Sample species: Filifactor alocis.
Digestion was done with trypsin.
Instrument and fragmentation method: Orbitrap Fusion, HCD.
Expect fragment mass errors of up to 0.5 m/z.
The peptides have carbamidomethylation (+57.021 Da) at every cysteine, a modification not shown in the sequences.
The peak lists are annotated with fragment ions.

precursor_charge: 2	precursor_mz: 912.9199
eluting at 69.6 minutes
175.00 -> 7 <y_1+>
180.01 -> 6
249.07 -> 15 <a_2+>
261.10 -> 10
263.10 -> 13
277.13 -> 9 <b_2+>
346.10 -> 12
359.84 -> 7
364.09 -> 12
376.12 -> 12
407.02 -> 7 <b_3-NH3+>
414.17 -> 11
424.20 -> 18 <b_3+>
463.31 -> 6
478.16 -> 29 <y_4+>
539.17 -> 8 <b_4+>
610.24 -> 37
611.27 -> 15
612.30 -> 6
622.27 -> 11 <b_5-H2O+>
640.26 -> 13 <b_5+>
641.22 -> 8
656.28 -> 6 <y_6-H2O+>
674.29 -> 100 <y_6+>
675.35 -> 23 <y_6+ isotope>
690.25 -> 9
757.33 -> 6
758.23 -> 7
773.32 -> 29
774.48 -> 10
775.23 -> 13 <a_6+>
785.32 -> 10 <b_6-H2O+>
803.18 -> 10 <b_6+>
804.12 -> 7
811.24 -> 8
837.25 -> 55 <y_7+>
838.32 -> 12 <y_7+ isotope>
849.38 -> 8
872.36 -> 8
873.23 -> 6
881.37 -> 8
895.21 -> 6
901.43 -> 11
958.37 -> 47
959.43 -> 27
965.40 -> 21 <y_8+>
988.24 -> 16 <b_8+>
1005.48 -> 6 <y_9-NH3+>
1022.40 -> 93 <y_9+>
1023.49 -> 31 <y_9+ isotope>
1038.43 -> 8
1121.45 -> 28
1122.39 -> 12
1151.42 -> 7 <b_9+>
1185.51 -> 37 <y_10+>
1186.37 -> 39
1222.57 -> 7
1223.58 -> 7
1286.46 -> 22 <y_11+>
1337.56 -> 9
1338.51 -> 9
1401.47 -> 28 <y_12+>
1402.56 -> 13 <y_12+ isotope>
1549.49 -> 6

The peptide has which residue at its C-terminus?
Residue: arginine (R).

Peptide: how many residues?
15 residues in total.

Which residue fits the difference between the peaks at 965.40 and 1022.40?
A gap of 57.00 fits glycine (G), residue mass 57.02.

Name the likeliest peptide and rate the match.
YLM(+15.99)DTYGQYPVGM(+15.99)VR
Conf.: near certain, 99%

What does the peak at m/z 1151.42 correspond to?
The signal at m/z 1151.42 is annotated b_9+: the first 9 residues (YLMDTYGQY), charge 1+.

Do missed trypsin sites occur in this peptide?
None were missed.

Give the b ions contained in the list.
b2, b3, b4, b5, b6, b8 and b9.

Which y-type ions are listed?
y1, y4, y6, y7, y8, y9, y10, y11 and y12.